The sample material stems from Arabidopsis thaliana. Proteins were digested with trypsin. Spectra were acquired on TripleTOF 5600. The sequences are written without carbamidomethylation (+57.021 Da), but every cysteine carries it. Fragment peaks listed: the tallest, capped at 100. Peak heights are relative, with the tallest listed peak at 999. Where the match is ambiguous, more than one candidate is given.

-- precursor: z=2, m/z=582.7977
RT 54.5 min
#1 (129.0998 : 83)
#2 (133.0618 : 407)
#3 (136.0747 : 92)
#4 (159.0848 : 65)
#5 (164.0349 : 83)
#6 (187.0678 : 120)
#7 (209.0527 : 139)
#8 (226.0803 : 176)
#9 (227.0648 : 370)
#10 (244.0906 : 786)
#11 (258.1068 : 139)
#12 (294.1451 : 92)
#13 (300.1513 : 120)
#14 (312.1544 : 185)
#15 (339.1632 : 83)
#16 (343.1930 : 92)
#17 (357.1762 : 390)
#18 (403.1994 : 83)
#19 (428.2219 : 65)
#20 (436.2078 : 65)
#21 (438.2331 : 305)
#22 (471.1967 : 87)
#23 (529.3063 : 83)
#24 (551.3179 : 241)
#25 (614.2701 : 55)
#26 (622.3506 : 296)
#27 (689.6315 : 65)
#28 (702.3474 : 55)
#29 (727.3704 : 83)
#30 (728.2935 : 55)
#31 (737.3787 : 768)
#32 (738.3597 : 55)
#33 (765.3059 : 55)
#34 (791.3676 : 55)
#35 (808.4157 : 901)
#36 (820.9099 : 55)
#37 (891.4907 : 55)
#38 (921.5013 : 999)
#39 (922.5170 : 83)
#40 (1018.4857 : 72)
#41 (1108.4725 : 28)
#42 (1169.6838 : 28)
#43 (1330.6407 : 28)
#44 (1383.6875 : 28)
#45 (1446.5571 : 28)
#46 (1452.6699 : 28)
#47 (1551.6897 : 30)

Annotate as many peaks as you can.
* 438.2331 = y3 +YQK
* 551.3179 = y4 +L
* 622.3506 = y5 +A
* 737.3787 = y6 +D
* 808.4157 = y7 +A
* 921.5013 = y8 +L
* 244.0906 = b2 +DQ
* 357.1762 = b3 +L
* 428.2219 = b4 +A
* 614.2701 = b6 +DA
* 727.3704 = b7 +L
* 1018.4857 = b9 +YQ
* 226.0803 = b2-18
* 227.0648 = b2-17
* 339.1632 = b3-18
* 258.1068 = internal ADA
* 136.0747 = imm(Y)

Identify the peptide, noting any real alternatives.
DQLADALYQK
Probability correct: 99%

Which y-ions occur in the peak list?
y3, y4, y5, y6, y7 and y8.

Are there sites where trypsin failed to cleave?
No missed cleavages.